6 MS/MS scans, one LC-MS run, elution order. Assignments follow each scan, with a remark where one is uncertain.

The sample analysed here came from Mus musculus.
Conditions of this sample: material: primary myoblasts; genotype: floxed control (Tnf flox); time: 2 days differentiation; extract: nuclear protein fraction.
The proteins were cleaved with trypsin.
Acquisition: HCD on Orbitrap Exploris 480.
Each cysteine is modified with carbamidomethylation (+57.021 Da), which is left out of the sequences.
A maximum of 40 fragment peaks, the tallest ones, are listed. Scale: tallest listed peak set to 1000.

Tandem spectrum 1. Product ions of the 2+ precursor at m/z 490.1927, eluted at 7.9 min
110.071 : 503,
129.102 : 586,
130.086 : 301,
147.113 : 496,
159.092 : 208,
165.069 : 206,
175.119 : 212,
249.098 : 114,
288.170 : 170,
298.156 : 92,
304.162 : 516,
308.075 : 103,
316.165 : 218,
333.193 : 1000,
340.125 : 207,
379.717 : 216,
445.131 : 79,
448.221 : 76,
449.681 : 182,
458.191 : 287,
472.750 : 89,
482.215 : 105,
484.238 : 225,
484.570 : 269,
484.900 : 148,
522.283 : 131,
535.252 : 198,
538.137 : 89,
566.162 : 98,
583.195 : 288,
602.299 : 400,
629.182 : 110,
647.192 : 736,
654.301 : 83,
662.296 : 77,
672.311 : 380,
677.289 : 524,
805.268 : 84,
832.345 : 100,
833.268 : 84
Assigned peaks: 110.071 is imm. H, 129.102 is y1-H2O, 130.086 is y1-NH3, 147.113 is y1, 159.092 is imm. W, 308.075 is b2, 316.165 is y2-NH3, 333.193 is y2, 340.125 is int. HSD, 445.131 is b3, 448.221 is y3, 458.191 is parent-CH4SO(2+), 535.252 is y4, 583.195 is b5-CH4SO, 629.182 is b5-H2O, 647.192 is b5, 654.301 is y5-H2O, 672.311 is y5, 832.345 is y6, 833.268 is b6
Hits:
* M[+15.9949]CHSDWK	99%
Calculated monoisotopic mass: 978.3688 Da; Bond coverage: 6 of 6

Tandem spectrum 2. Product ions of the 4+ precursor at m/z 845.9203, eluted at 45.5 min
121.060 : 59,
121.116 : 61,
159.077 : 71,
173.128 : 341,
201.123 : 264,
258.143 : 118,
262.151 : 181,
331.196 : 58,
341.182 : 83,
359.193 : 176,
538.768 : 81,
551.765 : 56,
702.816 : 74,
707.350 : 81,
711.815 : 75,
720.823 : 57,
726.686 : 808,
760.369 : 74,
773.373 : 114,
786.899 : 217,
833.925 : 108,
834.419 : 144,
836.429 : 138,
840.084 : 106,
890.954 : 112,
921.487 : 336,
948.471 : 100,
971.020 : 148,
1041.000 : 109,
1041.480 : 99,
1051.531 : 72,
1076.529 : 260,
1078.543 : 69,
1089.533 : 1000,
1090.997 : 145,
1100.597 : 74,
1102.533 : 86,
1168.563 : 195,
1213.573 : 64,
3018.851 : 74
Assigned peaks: 711.815 is b13-H2O(2+), 720.823 is b13(2+), 786.899 is y14(2+), 836.429 is y15(2+), 921.487 is y17(2+), 971.020 is y18(2+), 1100.597 is y9
Hits:
* ETAEQDRPSPNNTVGLVGQTDAPEVTREELK	60%
* another sequence or form	40%

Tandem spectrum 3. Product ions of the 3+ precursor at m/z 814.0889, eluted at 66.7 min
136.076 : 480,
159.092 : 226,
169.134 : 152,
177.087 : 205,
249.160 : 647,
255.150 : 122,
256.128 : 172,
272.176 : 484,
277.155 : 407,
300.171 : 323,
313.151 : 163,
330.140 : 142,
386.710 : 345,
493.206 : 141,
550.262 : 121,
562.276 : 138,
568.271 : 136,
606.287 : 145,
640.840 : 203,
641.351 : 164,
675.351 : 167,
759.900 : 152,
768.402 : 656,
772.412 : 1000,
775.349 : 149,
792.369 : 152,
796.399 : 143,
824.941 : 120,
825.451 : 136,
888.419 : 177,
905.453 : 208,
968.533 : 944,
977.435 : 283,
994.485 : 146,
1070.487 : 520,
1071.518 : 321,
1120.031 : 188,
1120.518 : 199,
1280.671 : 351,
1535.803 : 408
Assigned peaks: 136.076 is imm. Y, 159.092 is imm. W, 249.160 is int. LY-CO, 256.128 is int. PAS, 272.176 is a2, 277.155 is int. LY, 300.171 is b2, 313.151 is int. PNT, 330.140 is int. SNQ, 386.710 is y6(2+), 493.206 is int. YSNQ, 550.262 is b4, 562.276 is y4, 568.271 is int. PASPNT, 640.840 is y11(2+), 675.351 is y5, 759.900 is y14-NH3(2+), 768.402 is y14(2+), 772.412 is y6, 775.349 is b6-NH3, 792.369 is b6, 824.941 is y15(2+), 888.419 is b7-NH3, 905.453 is b7, 968.533 is y8, 1280.671 is y11, 1535.803 is y14
Hits:
* WLYSNQIPASPNTPVPIYHSR	90%
Calculated monoisotopic mass: 2439.2335 Da; Bond coverage: 9 of 20

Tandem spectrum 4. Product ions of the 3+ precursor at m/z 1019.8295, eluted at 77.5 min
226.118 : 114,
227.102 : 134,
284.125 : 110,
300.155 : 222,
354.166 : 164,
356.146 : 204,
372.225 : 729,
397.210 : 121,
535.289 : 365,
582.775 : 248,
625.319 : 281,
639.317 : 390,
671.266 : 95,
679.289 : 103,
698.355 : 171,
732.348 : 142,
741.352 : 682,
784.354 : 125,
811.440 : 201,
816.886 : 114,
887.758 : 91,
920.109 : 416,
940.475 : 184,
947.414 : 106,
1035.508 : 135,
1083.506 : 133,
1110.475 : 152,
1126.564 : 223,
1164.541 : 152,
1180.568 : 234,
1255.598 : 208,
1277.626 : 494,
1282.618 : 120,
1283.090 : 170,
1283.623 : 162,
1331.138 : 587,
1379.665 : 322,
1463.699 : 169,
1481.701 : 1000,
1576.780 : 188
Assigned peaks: 226.118 is int. PQ, 227.102 is int. PE, 300.155 is b3, 356.146 is int. PEE, 372.225 is y3, 397.210 is b4, 535.289 is y4, 671.266 is int. PEEWE, 698.355 is y5, 732.348 is b13(2+), 741.352 is y11(2+), 784.354 is int. PEEWEL, 811.440 is y6, 920.109 is y22(3+), 940.475 is y7, 1126.564 is y8, 1180.568 is b20(2+), 1255.598 is y9, 1282.618 is y20(2+), 1331.138 is y21(2+), 1379.665 is y22(2+), 1463.699 is b13, 1481.701 is y11, 1576.780 is b14
Hits:
* ADLPPPEEEKVEEIPEEWELYYPQK	99%
Calculated monoisotopic mass: 3056.4543 Da; Bond coverage: 12 of 24

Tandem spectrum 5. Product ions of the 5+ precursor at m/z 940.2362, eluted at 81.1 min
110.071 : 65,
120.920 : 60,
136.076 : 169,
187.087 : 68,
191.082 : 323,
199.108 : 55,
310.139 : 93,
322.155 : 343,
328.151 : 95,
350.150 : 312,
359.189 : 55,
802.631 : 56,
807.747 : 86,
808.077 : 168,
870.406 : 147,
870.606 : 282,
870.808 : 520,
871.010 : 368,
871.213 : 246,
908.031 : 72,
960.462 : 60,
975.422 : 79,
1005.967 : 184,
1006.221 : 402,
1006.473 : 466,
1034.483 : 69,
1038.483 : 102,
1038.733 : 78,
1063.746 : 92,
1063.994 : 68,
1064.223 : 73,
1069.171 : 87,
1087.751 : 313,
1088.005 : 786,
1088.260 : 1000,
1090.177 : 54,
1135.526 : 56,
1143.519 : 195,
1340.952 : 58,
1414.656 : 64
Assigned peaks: 110.071 is imm. H, 136.076 is imm. Y, 322.155 is a2, 350.150 is b2, 359.189 is y3, 807.747 is y21(3+), 808.077 is y21(3+)+i, 870.406 is y38(5+), 870.606 is y38(5+)+i, 870.808 is y38(5+)+2i, 871.010 is y38(5+)+3i, 975.422 is y8, 1135.526 is y29(3+), 1143.519 is y10, 1340.952 is y35(3+)
Hits:
* YWPTEPGEYAVHVICDDEDIRDSPFIAHIQPAPPDCFPDK	60%
* another sequence or form	40%

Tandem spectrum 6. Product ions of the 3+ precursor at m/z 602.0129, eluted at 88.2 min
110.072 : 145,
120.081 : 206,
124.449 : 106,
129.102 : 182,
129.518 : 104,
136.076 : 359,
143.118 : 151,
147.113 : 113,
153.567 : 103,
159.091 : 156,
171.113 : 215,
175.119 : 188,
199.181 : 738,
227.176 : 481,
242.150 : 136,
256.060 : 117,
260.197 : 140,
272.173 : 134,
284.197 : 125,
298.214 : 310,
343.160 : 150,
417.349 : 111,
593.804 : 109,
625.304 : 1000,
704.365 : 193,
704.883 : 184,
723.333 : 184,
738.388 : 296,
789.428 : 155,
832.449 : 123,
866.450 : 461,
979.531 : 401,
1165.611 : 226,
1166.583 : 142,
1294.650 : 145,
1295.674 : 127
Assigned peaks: 110.072 is imm. H, 143.118 is int. AV-CO, 159.091 is imm. W, 171.113 is int. AV, 175.119 is y1, 199.181 is a2, 227.176 is b2, 242.150 is int. LQ, 284.197 is int. LAV, 298.214 is b3, 625.304 is y5, 704.365 is y11(2+), 738.388 is y6, 789.428 is y13(2+), 866.450 is y7, 979.531 is y8, 1165.611 is y9, 1294.650 is y10
Hits:
* ILAVLEWLQLPSHER	99%
Calculated monoisotopic mass: 1803.0043 Da; Bond coverage: 10 of 14